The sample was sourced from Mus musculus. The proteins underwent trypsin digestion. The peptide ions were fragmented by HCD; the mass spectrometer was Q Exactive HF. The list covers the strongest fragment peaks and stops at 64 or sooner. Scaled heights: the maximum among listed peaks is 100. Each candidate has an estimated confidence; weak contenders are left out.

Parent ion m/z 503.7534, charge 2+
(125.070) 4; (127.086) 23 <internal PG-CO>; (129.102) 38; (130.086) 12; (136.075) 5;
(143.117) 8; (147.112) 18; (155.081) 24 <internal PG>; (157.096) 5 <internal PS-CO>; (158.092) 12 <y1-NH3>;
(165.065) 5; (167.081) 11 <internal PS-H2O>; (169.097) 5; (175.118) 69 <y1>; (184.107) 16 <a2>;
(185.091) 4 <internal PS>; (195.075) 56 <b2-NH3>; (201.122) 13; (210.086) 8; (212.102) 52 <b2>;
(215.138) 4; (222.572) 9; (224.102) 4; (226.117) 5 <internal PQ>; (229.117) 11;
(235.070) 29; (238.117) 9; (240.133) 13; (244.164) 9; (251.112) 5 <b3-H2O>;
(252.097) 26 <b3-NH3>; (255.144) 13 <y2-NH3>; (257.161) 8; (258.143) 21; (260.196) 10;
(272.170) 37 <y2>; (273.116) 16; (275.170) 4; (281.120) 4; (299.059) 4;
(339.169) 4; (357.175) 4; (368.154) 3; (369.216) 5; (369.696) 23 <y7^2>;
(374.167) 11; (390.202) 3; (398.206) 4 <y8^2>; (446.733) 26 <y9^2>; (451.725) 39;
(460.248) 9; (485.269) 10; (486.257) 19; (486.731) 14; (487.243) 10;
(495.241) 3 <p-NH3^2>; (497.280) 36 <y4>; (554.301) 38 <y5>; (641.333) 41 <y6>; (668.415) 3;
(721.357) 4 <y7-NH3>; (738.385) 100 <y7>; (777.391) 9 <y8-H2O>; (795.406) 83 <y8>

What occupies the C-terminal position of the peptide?
R = arginine.

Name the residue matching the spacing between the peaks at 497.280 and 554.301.
A difference of 57.021 is observed; it matches glycine (G), residue mass 57.021.

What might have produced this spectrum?
NPGPSGPQPR - 99%

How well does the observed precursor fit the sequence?
Calculated m/z: 503.7569; error: -6.9 ppm.

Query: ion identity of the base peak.
The peak at m/z 738.385 is the ion y7, which here means the last 7 residues (PSGPQPR), charge 1+.